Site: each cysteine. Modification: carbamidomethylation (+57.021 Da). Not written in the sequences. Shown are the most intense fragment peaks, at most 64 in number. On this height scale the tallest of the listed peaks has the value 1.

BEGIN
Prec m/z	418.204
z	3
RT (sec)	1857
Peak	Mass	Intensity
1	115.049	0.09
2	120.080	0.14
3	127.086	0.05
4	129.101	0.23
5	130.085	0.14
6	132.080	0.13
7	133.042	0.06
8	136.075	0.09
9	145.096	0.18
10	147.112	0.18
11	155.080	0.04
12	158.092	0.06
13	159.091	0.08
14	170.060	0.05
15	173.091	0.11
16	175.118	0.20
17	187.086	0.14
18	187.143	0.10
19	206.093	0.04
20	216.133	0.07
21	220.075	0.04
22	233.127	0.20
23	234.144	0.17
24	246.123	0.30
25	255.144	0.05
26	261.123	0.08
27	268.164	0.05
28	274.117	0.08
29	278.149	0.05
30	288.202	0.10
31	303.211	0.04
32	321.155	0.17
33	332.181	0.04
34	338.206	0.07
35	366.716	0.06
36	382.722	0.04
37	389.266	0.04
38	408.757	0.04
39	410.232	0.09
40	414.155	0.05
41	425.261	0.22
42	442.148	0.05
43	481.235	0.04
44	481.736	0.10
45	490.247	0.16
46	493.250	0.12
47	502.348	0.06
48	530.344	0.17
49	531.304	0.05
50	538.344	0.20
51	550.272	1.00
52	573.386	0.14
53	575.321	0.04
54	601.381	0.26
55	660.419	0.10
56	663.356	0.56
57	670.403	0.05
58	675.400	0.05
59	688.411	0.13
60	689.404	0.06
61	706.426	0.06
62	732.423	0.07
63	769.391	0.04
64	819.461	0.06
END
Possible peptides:
1. SWCSGHLHLR 99%
PTMs: only the fixed ones; Monoisotopic mass: 1251.5931 Da; Cleavages seen: 8 of 9; From protein: Patatin-like phospholipase domain-containing protein 6 (PNPLA6, Q8IY17); Location: 926-935
Peak labels: imm C(cam) at 133.042, y_1-17 at 158.092, imm W at 159.091, y_1 at 175.118, a_2 at 246.123, b_2 at 274.117, y_2 at 288.202, y_5(2+) at 338.206, y_6(2+) at 366.716, y_7(2+) at 410.232, y_3 at 425.261, int. CSGH at 442.148, y_8-17(2+) at 481.736, y_8(2+) at 490.247, y_4 at 538.344, y_5 at 675.400, y_6 at 732.423, y_7 at 819.461

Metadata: Sampled organism(s): Homo sapiens. The sample: material: retinal pigment epithelium, organelle-enriched fraction; clinical group: no AMD (Minnesota Grading System stage 1). Digestion: trypsin. Spectra from Orbitrap Fusion Lumos.